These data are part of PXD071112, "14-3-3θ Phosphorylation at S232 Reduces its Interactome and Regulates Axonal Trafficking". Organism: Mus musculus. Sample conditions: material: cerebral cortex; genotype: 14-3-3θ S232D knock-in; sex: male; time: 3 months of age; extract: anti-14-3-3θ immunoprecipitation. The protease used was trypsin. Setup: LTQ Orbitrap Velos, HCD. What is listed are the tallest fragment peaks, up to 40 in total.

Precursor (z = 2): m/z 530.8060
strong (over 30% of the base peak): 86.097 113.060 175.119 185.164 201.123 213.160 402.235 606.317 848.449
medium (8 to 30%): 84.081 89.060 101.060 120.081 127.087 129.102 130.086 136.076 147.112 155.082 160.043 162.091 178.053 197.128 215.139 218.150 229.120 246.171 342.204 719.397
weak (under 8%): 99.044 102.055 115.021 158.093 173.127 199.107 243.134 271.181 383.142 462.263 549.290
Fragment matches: 175.119 y1; 462.263 y4; 549.290 y5; 606.317 y6; 719.397 y7; 848.449 y8; 213.160 b2; 342.204 b3; 158.093 y1-NH3; 271.181 y2-NH3; 185.164 a2; 173.127 internal SL-CO; 201.123 internal SL; 215.139 internal EL-CO; 229.120 internal VE; 243.134 internal EL; 86.097 imm. L/I; 102.055 imm. E
Putative peptide: LVELGSSSLR, 99%
Mods: none | Calculated monoisotopic mass: 1059.5924 Da | Precursor mass error: +4.7 ppm | Cleavages seen: 6 of 9 | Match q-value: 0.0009 | From protein: Leucine-rich repeat and fibronectin type-III domain-containing protein 4 (Lrfn4, Q80XU8) | Organism: Mus musculus | Neutral mass: 1059.597 Da | Order taken from the database: L1-V2, S7-L9